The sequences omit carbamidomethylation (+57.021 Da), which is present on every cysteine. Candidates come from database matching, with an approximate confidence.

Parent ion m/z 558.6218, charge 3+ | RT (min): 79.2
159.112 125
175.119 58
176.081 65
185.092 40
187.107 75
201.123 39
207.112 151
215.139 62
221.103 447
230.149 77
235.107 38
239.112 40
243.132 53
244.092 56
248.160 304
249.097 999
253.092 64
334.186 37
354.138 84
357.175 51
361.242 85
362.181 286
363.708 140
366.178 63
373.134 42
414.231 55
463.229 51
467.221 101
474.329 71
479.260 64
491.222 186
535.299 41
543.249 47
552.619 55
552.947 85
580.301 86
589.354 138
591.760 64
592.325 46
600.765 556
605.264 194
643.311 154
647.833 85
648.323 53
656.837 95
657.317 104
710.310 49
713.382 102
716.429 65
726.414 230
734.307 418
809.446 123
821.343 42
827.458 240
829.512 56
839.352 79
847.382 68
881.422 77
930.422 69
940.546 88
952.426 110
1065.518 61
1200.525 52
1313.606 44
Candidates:
1. [Gln->pyro-Glu]-QHLENELTHDIITK | 99%
Modified residues: cyclisation to pyroglutamate on the N-terminus
Precursor error: +0.9 ppm
Explained intensity: 82%
Cleavages seen: 11 of 13
Protein: Alpha-1-antitrypsin (SERPINA1, P01009)
Protein positions: 285-298
Species: Homo sapiens
Order taken from the database: Q1-H2, T13-K14
Peak assignments:
  249.097 b2
  600.765 b10^2+
  221.103 a2
  734.307 b6
  248.160 y2
  362.181 b3
  827.458 y7
  726.414 y6
  605.264 b5
  491.222 b4
  363.708 y6^2+
  589.354 y5
  809.446 y7-H2O
  657.317 b11^2+
  713.382 y12^2+
  467.221 internal-LTHD
  656.837 y11^2+
  940.546 y8
  552.947 precursor-NH3^3+
  361.242 y3
  647.833 y11-H2O^2+
  354.138 internal-THD
  230.149 y2-H2O
  474.329 y4
  930.422 b8-H2O
  847.382 b7
  591.760 b10-H2O^2+
  253.092 internal-HD
  479.260 internal-HDII
  366.178 internal-HDI
  215.139 internal-LT
  244.092 internal-EN
  414.231 y7^2+
  552.619 precursor-H2O^3+
  243.132 internal-LE
  648.323 y11-NH3^2+
  1200.525 b10
  463.229 a4
  357.175 internal-LEN
  543.249 b9^2+
  592.325 y10^2+
  1313.606 b11
  373.134 internal-ENE
  535.299 y9^2+
  239.112 internal-TH
  334.186 a3

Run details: The sample material stems from Homo sapiens. Experimental condition: material: monocyte culture supernatant (secretome); method: SDS-PAGE in-gel digest, nanoLC-MS/MS Q Exactive HCD, label-free. Fragmentation type: HCD.